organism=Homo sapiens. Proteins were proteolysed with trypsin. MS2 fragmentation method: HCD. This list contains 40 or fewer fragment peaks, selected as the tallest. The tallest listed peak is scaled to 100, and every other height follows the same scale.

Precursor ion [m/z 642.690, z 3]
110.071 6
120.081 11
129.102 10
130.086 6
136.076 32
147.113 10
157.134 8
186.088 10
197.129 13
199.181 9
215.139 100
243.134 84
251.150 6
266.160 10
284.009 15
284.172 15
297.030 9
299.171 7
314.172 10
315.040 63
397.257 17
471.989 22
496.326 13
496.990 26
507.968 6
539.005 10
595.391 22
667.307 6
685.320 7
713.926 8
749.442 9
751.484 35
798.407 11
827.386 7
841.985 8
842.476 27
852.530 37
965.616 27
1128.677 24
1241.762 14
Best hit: IEAN[Deamidated]AGQLYLTGVVVLHK
Chance of being right: 0.90
Cleavages seen: 14 of 17
Protein match: U4/U6 small nuclear ribonucleoprotein Prp3 (PRPF3, O43395)
Protein positions: 560-577
Residues whose order the peaks leave open: I1-E2, G6-Q7, G12-V13
Matched peaks:
110.071 6 immonium H
120.081 11 unknown
129.102 10 y1-H2O+
130.086 6 y1-NH3+
136.076 32 immonium Y
147.113 10 y1+
157.134 8 unknown
186.088 10 internal GQ
197.129 13 unknown
199.181 9 unknown
215.139 100 a2+
243.134 84 b2+
251.150 6 internal LH
266.160 10 y2-H2O+
284.009 15 unknown
284.172 15 y2+
297.030 9 unknown
299.171 7 internal GQL
314.172 10 b3+
315.040 63 unknown
397.257 17 y3+
471.989 22 unknown
496.326 13 y4+
496.990 26 unknown
507.968 6 unknown
539.005 10 unknown
595.391 22 y5+
667.307 6 b7-H2O+
685.320 7 b7+
713.926 8 y13++
749.442 9 y14++
751.484 35 y7+
798.407 11 b8+
827.386 7 unknown
841.985 8 unknown
842.476 27 y16++
852.530 37 y8+
965.616 27 y9+
1128.677 24 y10+
1241.762 14 y11+